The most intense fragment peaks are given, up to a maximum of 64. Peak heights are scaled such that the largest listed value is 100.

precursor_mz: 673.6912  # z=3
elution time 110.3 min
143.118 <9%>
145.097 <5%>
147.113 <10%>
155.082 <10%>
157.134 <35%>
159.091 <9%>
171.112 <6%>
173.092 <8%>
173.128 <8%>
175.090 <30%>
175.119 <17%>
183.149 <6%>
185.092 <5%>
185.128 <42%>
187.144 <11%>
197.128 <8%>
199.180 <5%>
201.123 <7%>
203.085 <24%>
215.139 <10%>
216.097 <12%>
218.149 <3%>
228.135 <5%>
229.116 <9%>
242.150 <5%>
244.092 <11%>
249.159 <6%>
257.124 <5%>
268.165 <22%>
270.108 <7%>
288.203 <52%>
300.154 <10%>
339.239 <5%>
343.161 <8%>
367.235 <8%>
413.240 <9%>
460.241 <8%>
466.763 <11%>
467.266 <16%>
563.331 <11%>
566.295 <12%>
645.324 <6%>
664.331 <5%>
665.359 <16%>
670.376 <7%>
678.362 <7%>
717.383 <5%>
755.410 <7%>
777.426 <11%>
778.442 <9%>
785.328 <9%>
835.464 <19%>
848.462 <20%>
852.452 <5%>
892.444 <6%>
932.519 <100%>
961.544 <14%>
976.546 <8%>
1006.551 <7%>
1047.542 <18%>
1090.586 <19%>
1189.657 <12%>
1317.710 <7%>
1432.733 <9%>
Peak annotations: 147.113 y1+, 175.090 a2+, 203.085 b2+, 228.135 GAV internal, 244.092 DGA internal, 300.154 AVE internal, 343.161 AVDG internal, 413.240 AVEL internal, 563.331 y4+, 678.362 y5+, 777.426 y6+, 848.462 y7+, 852.452 y16++, 961.544 y8+, 1090.586 y9+, 1189.657 y10+, 1317.710 y12+, 1432.733 y13+
Top candidate: AMLTAVDGAVELAVDRPYK
Certainty: high, 99%
Modifications: none
Mass error: +0.5 ppm
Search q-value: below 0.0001
Observed mass: 2018.052 Da
Order not fixed by the main ion series: A1-M2, T4-V6, G8-A9, R16-Y18

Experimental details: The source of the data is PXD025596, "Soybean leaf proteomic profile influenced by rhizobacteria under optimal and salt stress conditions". The sample comes from Glycine max. Experimental condition: material: leaf; setting: growth chamber, vermiculite; time: 28 days after planting. The digest was prepared with trypsin. Note that the instrument was Q Exactive HF.